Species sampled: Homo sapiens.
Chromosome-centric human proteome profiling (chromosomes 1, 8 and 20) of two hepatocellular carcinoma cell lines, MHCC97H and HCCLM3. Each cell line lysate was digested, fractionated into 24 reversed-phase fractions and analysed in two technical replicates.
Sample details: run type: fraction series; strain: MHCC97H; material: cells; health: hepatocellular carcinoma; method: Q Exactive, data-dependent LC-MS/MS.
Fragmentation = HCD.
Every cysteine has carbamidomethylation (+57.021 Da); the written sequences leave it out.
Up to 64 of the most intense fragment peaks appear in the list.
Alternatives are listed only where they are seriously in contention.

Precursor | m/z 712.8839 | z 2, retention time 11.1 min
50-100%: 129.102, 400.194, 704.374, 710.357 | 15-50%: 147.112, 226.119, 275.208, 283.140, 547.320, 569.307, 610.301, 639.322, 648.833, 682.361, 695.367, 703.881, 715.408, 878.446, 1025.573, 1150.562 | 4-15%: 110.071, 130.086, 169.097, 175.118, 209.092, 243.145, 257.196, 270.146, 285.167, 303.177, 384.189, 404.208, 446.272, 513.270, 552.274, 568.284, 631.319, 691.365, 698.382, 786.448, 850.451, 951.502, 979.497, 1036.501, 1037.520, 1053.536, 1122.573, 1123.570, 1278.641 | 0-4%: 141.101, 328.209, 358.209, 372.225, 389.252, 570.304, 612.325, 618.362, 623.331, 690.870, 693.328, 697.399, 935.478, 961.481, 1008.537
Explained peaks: [(147.11, "y1"), (275.21, "y2"), (389.25, "y3"), (446.27, "y4"), (547.32, "y5"), (618.36, "y6"), (715.41, "y7"), (358.21, "y7^2"), (786.45, "y8"), (1025.57, "y11"), (285.17, "b3"), (400.19, "b4"), (568.28, "b6"), (639.32, "b7"), (710.36, "b8"), (404.21, "b9^2"), (878.45, "b10"), (979.50, "b11"), (1150.56, "b13"), (129.10, "y1-H2O"), (130.09, "y1-NH3"), (257.20, "y2-H2O"), (372.23, "y3-NH3"), (697.40, "y7-H2O"), (698.38, "y7-NH3"), (1123.57, "y12-NH3"), (693.33, "b8-NH3"), (961.48, "b11-H2O"), (631.32, "b14-NH3^2"), (682.36, "a8"), (850.45, "a10"), (951.50, "a11"), (1122.57, "a13"), (703.88, "precursor-H2O^2"), (704.37, "precursor-NH3^2"), (141.10, "internal-PA-CO"), (169.10, "internal-PA"), (243.15, "internal-NK"), (270.15, "internal-PAT"), (569.31, "internal-PATGNK")]
Match: AGRDPAAAPATGNKK, probability 0.99
Chemical formula: C59H101N21O20
Precursor error: +0.1 ppm
Matched intensity: 74%
Protein's organism: Homo sapiens
Observed mass: 1423.753 Da